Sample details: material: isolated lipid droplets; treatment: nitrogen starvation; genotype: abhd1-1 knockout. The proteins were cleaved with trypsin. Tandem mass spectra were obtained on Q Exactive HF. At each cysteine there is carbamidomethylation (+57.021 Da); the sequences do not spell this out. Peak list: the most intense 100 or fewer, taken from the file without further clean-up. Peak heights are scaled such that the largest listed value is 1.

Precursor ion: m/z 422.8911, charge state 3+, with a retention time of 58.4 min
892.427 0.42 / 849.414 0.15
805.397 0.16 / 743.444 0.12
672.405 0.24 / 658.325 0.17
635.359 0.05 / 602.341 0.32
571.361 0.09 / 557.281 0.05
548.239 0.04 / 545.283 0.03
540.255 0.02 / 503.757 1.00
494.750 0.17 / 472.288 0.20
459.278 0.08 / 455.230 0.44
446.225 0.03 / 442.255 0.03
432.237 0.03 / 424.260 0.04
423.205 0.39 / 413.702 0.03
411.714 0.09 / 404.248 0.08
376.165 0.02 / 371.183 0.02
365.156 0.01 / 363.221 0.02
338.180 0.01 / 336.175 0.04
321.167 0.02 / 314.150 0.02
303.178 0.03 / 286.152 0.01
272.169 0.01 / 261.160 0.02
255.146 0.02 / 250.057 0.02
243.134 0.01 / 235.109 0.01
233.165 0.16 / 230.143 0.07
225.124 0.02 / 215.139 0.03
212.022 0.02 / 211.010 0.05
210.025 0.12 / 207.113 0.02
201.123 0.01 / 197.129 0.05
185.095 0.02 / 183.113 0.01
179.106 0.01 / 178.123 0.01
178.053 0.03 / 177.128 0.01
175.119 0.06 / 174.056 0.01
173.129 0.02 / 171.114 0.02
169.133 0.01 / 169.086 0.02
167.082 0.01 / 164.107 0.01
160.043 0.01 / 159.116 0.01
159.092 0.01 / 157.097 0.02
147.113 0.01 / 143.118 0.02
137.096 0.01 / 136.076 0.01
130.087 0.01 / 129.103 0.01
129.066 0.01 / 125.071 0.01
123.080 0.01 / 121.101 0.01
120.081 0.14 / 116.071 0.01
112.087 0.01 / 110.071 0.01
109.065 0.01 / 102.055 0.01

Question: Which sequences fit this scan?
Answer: FLPSFTDRQR
Estimated confidence: 99%
Other candidates: none in contention

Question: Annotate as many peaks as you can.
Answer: immonium R-NH3 (112.087), immonium F (120.081), y1 (175.119), internal SF-CO (207.113), y3^2 (230.143), a2 (233.165), internal SF (235.109), b2 (261.160), y2-NH3 (286.152), y2 (303.178), y8^3 (336.175), y5^2 (338.180), y6^2 (411.714), y3-NH3 (442.255), y7-H2O^2 (446.225), y7^2 (455.230), y3 (459.278), y8-H2O^2 (494.750), y8^2 (503.757), internal PSFTD (548.239), y4-NH3 (557.281), y5-NH3 (658.325), y6-NH3 (805.397), y7-NH3 (892.427)